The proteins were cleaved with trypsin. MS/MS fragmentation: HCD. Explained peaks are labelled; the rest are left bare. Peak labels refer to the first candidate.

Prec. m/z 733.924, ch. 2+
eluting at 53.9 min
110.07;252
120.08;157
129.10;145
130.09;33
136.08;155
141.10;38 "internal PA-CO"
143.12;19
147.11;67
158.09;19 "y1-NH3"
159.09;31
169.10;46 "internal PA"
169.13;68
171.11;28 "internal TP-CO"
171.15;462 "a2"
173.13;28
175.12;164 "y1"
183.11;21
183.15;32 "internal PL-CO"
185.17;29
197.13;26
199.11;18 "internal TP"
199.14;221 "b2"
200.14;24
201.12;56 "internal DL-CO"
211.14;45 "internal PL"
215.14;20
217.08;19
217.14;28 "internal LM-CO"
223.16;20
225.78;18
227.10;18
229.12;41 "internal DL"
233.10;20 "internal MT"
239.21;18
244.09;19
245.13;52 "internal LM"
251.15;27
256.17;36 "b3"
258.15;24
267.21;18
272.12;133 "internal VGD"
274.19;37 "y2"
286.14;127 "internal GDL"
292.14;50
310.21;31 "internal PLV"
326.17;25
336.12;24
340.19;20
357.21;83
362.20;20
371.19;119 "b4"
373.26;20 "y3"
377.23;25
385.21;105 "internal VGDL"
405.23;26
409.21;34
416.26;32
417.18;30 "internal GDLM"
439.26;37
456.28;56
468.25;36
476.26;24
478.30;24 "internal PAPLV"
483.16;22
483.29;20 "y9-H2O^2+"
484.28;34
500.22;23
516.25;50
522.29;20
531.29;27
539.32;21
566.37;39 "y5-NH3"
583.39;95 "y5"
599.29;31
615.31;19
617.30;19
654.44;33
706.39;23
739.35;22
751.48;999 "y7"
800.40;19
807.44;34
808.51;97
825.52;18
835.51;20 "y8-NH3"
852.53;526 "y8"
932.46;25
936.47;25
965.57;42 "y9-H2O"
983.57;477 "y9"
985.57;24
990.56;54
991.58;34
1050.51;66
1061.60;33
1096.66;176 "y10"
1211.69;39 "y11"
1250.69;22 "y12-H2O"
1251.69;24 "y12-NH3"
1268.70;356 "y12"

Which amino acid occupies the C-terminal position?
R (arginine).

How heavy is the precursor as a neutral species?
1465.833 Da, the result of (m/z minus 1.00728) times 2.

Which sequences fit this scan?
VVGDLMTPAPLVVR, 99%
Likely interfering peptide: DGYM(ox)ISSGQPVNEYIDAAVR (3+), giving b3 (336.12); y4 (416.26); b4 (483.16); y5 (531.29); y7 (807.44)